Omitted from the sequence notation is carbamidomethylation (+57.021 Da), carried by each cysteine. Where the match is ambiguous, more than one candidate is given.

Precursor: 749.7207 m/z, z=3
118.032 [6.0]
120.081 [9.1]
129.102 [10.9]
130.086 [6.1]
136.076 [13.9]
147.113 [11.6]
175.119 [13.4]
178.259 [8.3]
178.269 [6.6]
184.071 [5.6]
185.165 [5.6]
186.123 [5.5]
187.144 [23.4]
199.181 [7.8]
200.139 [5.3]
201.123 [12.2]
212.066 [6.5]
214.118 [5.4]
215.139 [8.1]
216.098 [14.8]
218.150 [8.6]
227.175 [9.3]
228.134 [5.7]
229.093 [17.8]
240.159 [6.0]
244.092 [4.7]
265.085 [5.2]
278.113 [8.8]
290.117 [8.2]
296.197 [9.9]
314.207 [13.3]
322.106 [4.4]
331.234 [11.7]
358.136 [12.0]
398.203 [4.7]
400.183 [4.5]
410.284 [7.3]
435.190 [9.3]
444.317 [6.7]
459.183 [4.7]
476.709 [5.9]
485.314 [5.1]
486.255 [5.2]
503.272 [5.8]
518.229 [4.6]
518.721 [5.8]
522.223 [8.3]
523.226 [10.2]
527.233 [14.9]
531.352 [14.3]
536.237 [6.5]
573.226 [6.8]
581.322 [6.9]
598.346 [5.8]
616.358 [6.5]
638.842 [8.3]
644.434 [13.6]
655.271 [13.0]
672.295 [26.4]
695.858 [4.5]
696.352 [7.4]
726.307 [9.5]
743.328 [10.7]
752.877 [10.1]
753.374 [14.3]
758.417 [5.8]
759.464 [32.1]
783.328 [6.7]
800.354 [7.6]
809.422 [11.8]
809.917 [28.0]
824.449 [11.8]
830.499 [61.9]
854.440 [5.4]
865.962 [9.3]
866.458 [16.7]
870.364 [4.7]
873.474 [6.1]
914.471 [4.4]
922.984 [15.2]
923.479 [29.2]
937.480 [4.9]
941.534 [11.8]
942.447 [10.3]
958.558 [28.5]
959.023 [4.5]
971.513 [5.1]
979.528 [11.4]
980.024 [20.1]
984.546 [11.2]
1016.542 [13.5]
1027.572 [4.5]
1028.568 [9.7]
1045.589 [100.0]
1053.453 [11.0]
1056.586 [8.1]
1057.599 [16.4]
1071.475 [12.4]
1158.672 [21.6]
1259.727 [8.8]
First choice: NNETNVAGSTTISQADLSLLAK
Assignment confidence: firm
PTMs: none
Formula: C93H159N27O37
Theoretical neutral mass: 2246.1390 Da
Precursor error: +0.6 ppm
Intensity explained: 54%
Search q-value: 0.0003
Taxon: Saccharomyces cerevisiae
Annotation: 129.102 (y1-H2O), 130.086 (y1-NH3), 147.113 (y1), 186.123 (int. NV-CO), 187.144 (int. TI-CO), 199.181 (int. LL-CO), 200.139 (y2-H2O), 201.123 (y2-NH3), 212.066 (b2-NH3), 214.118 (int. NV), 215.139 (int. TI), 216.098 (int. TN), 218.150 (y2), 227.175 (int. LL), 228.134 (int. VAG), 229.093 (b2), 244.092 (int. NE), 314.207 (y3-NH3), 331.234 (y3), 358.136 (b3), 444.317 (y4), 459.183 (b4), 531.352 (y5), 573.226 (b5), 644.434 (y6), 655.271 (b6-NH3), 672.295 (b6), 726.307 (b7-NH3), 743.328 (b7), 759.464 (y7), 783.328 (b8-NH3), 800.354 (b8), 830.499 (y8), 870.364 (b9-NH3), 941.534 (y9-NH3), 958.558 (y9), 1027.572 (y10-H2O), 1028.568 (y10-NH3), 1045.589 (y10), 1071.475 (b11-H2O), 1158.672 (y11), 1259.727 (y12)

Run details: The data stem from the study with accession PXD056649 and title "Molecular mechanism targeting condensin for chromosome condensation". The sample was prepared from Saccharomyces cerevisiae. Sample details: material: recombinant full-length Sgo1 with condensin holo-complex; treatment: BS3 crosslinking; extract: gel band, GluC then trypsin digest. Digestion was done with trypsin. The data come from Orbitrap Fusion Lumos.